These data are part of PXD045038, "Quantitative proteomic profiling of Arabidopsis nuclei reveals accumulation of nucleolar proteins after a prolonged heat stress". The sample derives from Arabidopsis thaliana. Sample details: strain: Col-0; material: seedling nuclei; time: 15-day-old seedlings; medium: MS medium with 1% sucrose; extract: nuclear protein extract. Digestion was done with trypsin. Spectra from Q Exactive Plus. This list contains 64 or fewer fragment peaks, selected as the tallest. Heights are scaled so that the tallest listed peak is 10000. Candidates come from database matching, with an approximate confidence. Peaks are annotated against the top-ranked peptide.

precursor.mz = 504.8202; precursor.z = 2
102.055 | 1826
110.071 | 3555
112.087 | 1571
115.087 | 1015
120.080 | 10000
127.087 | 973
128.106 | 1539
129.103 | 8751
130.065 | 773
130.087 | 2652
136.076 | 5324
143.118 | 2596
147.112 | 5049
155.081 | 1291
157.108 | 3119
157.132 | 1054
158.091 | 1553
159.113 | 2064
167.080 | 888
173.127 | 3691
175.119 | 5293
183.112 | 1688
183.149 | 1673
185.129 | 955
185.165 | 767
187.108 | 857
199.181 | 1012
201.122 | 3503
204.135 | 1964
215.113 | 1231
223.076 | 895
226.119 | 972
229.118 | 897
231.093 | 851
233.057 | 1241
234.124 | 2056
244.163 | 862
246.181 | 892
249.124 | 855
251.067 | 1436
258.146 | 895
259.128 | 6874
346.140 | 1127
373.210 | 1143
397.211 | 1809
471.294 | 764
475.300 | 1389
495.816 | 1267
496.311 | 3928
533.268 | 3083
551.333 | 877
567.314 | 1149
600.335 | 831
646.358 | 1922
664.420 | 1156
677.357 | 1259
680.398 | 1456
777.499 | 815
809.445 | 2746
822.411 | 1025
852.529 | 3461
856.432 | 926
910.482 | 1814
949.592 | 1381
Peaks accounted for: 112.087 immonium R-NH3, 157.108 y1-H2O, 158.091 y1-NH3, 175.119 y1, 215.113 y2-NH3, 495.816 parent-H2O 2+, 496.311 parent-NH3 2+, 551.333 b5, 664.420 b6, 777.499 b7, 852.529 y8
Rank 1: RPSPLILGR, probability 0.90
PTMs: none
Elemental formula: C45H81N15O11
Precursor error: +1.8 ppm
Cleavages seen: 5 of 8
Precursor neutral mass: 1007.626 Da
Probably mixed in: VTELAVSYK (2+), giving 147.112 y1, 201.122 b2, 397.211 y3, 567.314 y5, 680.398 y6, 809.445 y7